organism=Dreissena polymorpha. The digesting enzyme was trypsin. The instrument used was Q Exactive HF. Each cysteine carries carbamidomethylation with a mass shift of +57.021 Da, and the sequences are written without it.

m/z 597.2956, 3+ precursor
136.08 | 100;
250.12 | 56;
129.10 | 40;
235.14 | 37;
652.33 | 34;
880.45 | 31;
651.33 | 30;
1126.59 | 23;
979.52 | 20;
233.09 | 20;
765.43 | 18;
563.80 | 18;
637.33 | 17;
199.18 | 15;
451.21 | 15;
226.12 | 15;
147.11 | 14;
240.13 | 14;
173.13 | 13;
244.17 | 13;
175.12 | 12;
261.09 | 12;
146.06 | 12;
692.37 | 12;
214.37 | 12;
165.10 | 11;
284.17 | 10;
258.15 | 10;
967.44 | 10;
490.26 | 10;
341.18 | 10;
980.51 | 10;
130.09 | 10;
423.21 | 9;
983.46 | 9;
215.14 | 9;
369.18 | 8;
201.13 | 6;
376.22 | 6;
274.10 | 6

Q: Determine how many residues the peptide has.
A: 16 amino acid residues.

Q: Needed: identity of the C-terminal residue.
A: The residue is lysine (K).

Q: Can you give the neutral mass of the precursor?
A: The m/z less the proton mass (1.00728), all multiplied by 3, is 1788.865 Da.

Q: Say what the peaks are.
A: 147.11 -> y1, 376.22 -> y4, 490.26 -> y5, 637.33 -> y6, 765.43 -> y7, 880.45 -> y8, 979.52 -> y9, 1126.59 -> y10, 563.80 -> y10 2+, 692.37 -> y13 2+, 129.10 -> y1-H2O, 130.09 -> y1-NH3, 201.13 -> y2-NH3, 258.15 -> y3-NH3, 261.09 -> b2-NH3, 250.12 -> a2, 274.10 -> internal-EGS, 136.08 -> immonium Y

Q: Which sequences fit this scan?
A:
  NYEGSIFVDKFNTGAK 0.99

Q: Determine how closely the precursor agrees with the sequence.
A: The m/z calculates to 597.2967, so the error is -1.8 ppm.

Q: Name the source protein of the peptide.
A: Vitellinogen open beta-sheet domain-containing protein (DPMN_057004, A0A9D4CVN4), residues 14 to 29.

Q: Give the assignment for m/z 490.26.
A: The m/z 490.26 peak is y5, meaning the last 5 residues (NTGAK), charge 1+.